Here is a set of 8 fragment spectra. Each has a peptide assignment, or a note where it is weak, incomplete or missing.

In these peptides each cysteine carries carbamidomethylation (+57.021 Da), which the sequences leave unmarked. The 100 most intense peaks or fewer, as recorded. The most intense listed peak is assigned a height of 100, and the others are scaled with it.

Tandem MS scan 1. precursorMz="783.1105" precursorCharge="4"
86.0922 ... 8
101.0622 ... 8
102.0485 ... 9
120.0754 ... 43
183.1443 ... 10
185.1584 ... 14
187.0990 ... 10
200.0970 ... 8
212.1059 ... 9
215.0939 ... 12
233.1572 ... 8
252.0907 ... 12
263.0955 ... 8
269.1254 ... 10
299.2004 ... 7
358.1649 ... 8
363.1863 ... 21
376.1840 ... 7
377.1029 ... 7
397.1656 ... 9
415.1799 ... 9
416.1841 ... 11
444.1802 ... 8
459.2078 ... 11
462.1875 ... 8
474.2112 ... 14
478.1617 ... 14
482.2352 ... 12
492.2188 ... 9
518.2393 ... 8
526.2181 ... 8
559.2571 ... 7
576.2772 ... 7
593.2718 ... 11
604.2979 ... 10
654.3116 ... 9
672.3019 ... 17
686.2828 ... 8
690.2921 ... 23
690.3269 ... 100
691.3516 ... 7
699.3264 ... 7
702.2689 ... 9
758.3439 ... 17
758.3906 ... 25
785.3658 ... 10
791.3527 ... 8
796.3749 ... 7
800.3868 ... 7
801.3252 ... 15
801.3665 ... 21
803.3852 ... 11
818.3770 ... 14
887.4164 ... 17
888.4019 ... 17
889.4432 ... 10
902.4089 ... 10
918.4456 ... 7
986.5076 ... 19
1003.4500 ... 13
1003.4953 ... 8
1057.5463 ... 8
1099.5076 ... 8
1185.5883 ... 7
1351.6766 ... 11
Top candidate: VLTCTDLEQGPNFFLDFENAQPTESEK
Reliability: 0.90
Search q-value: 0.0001 | Taxon: Homo sapiens | Neutral mass: 3128.413 Da
Assigned peaks:
m/z 363.19: y3
m/z 492.22: y4
m/z 593.27: y5
m/z 690.33: y6
m/z 818.38: y7
m/z 889.44: y8
m/z 1003.45: y9
m/z 1099.51: y19^2+
m/z 758.34: y26^4+
m/z 803.39: b7
m/z 474.21: y4-H2O
m/z 800.39: y7-H2O
m/z 801.37: y7-NH3
m/z 672.30: b6-H2O
m/z 785.37: b7-H2O
m/z 376.18: FLD internal
m/z 415.18: PTES internal
m/z 459.21: TDLE internal

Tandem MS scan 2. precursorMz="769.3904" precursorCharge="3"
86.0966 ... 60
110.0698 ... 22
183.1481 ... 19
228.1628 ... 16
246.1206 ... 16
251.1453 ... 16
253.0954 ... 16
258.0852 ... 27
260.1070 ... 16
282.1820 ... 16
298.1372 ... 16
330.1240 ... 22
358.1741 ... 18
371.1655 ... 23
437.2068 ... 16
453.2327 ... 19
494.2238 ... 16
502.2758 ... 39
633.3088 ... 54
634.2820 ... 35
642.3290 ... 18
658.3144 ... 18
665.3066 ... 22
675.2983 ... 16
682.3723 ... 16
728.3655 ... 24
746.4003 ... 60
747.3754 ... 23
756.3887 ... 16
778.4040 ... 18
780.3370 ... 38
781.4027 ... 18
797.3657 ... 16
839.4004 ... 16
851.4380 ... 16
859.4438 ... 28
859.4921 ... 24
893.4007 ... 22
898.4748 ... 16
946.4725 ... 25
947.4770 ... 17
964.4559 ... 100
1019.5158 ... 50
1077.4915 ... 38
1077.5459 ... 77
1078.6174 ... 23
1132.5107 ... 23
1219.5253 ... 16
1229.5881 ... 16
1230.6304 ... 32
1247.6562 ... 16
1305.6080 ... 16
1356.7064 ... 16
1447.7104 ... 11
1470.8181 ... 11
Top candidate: DALLDHDLALPLCLLMAQQR
Reliability: 0.90
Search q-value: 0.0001 | Taxon: Homo sapiens | Neutral mass: 2305.149 Da
Assigned peaks:
m/z 502.28: y4
m/z 633.31: y5
m/z 746.40: y6
m/z 859.49: y7
m/z 1019.52: y8
m/z 780.34: b7
m/z 964.46: b9
m/z 1077.55: b10
m/z 1447.71: b13
m/z 946.47: b9-H2O
m/z 86.10: imm. L/I
m/z 110.07: imm. H
m/z 947.48: b9-H2O 13C

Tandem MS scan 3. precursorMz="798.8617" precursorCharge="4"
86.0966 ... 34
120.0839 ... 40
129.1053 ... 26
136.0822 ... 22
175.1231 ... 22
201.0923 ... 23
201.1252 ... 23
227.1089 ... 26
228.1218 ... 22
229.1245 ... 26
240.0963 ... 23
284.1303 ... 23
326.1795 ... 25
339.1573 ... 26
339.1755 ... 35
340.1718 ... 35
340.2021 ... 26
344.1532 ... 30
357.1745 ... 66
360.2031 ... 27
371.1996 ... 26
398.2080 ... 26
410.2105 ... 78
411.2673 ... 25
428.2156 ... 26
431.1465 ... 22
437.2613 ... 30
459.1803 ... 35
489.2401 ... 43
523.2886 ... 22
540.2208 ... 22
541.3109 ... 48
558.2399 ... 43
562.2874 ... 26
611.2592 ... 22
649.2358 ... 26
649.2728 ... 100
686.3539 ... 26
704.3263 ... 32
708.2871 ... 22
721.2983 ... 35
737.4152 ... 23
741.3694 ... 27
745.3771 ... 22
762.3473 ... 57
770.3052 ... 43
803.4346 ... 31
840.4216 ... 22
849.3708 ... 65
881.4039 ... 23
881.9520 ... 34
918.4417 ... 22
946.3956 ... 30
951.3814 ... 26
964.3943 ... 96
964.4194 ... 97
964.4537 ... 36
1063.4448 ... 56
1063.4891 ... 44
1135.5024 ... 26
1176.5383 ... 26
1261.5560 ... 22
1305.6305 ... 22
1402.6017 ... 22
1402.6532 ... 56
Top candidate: EQVALYVDLDDVAEDDPELVDSICENAR
Reliability: 0.90
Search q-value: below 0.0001 | Taxon: Homo sapiens | Neutral mass: 3191.418 Da
Assigned peaks:
m/z 360.20: y3
m/z 489.24: y4
m/z 649.27: y5
m/z 762.35: y6
m/z 964.42: y8
m/z 1063.49: y9
m/z 1305.63: y11
m/z 1402.65: y12
m/z 357.17: b3
m/z 428.22: b4
m/z 803.43: b7
m/z 918.44: b8
m/z 946.40: y8-H2O
m/z 240.10: b2-H2O
m/z 410.21: b4-H2O
m/z 523.29: b5-H2O
m/z 686.35: b6-H2O
m/z 86.10: imm. L/I

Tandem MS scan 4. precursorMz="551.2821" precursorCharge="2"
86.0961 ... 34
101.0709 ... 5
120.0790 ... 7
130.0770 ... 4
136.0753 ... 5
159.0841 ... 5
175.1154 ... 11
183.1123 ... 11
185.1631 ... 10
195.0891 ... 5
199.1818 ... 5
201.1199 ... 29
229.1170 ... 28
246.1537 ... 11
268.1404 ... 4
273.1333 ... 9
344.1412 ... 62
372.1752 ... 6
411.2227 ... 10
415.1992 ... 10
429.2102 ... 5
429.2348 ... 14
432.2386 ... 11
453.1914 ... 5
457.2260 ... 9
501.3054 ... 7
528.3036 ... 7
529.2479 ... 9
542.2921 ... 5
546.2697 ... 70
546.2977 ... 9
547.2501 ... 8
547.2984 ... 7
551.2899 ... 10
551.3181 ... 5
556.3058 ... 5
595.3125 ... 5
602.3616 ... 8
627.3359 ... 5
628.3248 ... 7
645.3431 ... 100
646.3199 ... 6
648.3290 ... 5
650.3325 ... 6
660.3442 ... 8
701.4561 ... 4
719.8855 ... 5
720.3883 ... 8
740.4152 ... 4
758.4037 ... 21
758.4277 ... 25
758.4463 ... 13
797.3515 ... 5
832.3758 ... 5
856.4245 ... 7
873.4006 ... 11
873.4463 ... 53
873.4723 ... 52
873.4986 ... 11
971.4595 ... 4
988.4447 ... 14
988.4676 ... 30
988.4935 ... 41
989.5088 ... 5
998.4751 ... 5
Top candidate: LDDLVNWAR
Reliability: 0.99
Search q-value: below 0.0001 | Taxon: Homo sapiens | Neutral mass: 1100.550 Da
Assigned peaks:
m/z 175.12: y1
m/z 246.15: y2
m/z 432.24: y3
m/z 546.27: y4
m/z 645.34: y5
m/z 758.43: y6
m/z 873.45: y7
m/z 988.49: y8
m/z 229.12: b2
m/z 344.14: b3
m/z 457.23: b4
m/z 556.31: b5
m/z 856.42: b7
m/z 415.20: y3-NH3
m/z 529.25: y4-NH3
m/z 628.32: y5-NH3
m/z 971.46: y8-NH3
m/z 201.12: a2
m/z 429.23: a4
m/z 528.30: a5
m/z 542.29: p-H2O^2+
m/z 86.10: imm. L/I

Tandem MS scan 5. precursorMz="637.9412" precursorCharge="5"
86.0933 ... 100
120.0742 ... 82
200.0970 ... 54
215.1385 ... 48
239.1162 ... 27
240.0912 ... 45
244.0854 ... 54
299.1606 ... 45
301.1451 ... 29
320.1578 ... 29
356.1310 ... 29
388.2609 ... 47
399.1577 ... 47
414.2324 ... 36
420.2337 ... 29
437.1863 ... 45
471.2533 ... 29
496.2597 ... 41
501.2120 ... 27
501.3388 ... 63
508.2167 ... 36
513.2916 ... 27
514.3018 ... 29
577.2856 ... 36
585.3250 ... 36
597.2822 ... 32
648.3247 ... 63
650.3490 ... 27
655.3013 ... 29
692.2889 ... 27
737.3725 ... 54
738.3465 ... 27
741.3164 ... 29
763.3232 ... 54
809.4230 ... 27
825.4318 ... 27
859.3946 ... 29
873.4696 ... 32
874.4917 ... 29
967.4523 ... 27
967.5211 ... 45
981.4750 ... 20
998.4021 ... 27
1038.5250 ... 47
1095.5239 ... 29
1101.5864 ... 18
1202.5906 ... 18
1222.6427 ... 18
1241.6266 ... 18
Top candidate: LTAQVASLTSELTTLNATIQQQDQELAGLK
Reliability: 0.60
Next best: other (0.40)
Neutral mass: 3184.670 Da
Assigned peaks:
m/z 388.26: y4
m/z 501.34: y5
m/z 873.47: y8
m/z 215.14: b2
m/z 414.23: b4
m/z 1101.59: b11

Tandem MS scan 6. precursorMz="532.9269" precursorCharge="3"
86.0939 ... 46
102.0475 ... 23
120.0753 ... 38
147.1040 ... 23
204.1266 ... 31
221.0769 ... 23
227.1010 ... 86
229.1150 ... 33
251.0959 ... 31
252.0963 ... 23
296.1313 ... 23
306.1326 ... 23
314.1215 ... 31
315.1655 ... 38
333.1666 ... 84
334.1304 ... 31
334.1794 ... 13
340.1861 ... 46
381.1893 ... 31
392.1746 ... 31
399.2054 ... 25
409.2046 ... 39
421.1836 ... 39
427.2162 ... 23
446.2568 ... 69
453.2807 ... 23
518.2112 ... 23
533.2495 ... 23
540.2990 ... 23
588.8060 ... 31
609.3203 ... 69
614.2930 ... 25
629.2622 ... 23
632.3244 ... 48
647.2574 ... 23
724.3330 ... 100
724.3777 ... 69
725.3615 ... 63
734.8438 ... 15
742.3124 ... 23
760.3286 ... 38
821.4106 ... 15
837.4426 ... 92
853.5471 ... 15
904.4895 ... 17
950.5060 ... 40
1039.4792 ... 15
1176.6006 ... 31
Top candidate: (ac)-SGFSPELIDYLEGK
Reliability: 0.90
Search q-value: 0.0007 | Taxon: Homo sapiens | Neutral mass: 1595.759 Da
Assigned peaks:
m/z 446.26: y4
m/z 609.32: y5
m/z 724.33: y6
m/z 837.44: y7
m/z 950.51: y8
m/z 1176.60: y10
m/z 588.81: y10^2+
m/z 632.32: y11^2+
m/z 334.13: b3
m/z 518.21: b5
m/z 647.26: b6
m/z 315.17: y3-H2O
m/z 725.36: y13-H2O^2+
m/z 629.26: b6-H2O
m/z 340.19: PEL internal
m/z 427.22: SPEL internal
m/z 86.09: imm. L/I

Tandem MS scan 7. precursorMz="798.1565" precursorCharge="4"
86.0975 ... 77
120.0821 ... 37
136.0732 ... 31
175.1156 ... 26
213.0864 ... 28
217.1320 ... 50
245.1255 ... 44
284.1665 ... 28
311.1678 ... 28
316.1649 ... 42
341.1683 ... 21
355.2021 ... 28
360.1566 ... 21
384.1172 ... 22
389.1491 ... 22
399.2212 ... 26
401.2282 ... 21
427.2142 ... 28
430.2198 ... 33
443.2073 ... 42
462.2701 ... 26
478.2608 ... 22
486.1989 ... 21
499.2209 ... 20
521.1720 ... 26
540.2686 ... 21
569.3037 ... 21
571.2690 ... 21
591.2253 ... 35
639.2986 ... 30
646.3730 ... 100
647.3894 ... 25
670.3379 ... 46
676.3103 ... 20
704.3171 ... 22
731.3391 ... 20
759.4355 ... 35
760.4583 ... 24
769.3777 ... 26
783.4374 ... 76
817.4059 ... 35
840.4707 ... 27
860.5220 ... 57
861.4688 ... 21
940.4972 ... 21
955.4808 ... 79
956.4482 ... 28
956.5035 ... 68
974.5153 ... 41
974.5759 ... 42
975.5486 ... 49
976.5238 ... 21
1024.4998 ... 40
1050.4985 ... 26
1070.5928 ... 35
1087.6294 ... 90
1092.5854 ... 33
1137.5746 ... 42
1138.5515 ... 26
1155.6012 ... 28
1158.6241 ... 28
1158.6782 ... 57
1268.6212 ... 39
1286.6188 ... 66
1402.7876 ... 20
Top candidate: KGQEQVLGDLSMILCDPFAINTLALSTVR
Reliability: 0.90
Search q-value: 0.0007 | Taxon: Homo sapiens | Neutral mass: 3188.597 Da
Assigned peaks:
m/z 175.12: y1
m/z 462.27: y4
m/z 860.52: y8
m/z 974.58: y9
m/z 1087.63: y10
m/z 1158.68: y11
m/z 1402.79: y13
m/z 670.34: b6
m/z 783.44: b7
m/z 840.47: b8
m/z 955.48: b9
m/z 1155.60: b11
m/z 1286.62: b12
m/z 1137.57: b11-H2O
m/z 1138.55: b11-NH3
m/z 569.30: b11-H2O^2+
m/z 1268.62: b12-H2O
m/z 316.16: PFA internal
m/z 360.16: DPF internal
m/z 389.15: LCD internal
m/z 399.22: LGDL internal
m/z 486.20: LCDP internal
m/z 86.10: imm. L/I
m/z 120.08: imm. F

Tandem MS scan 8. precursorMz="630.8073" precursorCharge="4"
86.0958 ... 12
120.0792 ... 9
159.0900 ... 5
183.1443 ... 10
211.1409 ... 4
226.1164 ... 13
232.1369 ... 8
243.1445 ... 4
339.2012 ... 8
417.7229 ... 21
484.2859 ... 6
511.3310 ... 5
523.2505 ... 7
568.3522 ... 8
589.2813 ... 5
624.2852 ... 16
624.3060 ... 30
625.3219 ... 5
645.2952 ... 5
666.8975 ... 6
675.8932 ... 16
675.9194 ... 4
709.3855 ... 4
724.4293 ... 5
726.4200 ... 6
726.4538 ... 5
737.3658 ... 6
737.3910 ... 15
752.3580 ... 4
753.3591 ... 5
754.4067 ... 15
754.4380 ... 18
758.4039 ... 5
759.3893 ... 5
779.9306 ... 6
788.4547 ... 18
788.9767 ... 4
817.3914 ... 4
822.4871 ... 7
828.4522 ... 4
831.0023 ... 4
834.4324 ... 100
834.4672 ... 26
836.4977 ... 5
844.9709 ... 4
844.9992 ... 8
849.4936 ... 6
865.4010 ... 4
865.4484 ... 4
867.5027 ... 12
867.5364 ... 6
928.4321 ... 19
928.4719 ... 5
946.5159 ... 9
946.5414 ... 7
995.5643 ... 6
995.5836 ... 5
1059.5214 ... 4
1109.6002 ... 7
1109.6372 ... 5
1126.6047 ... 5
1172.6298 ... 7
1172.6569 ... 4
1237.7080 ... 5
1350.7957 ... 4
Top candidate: HKHLCEELAETQGRLM(ox)LEPGR
Reliability: 0.65
Next best: VNFHFILFNNVDGHLYELDGR via the M+1 peak (0.05); other (0.30)
Neutral mass: 2519.200 Da
Assigned peaks (first sequence):
m/z 232.14: y2
m/z 737.37: y13^2+
m/z 1059.52: y18^2+
m/z 752.36: y19^3+
m/z 226.12: b5^3+
m/z 624.29: b10^2+
m/z 86.10: imm. L/I

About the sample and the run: The material is from Homo sapiens. Tryptic digest of 4 µg cell lysate injected directly onto a 2 m, 100 µm i.d. monolithic silica C18 capillary column; 8 h gradient at 500 nL/min; TripleTOF 5600. Digestion of the proteins employed trypsin. Spectra from TripleTOF 5600.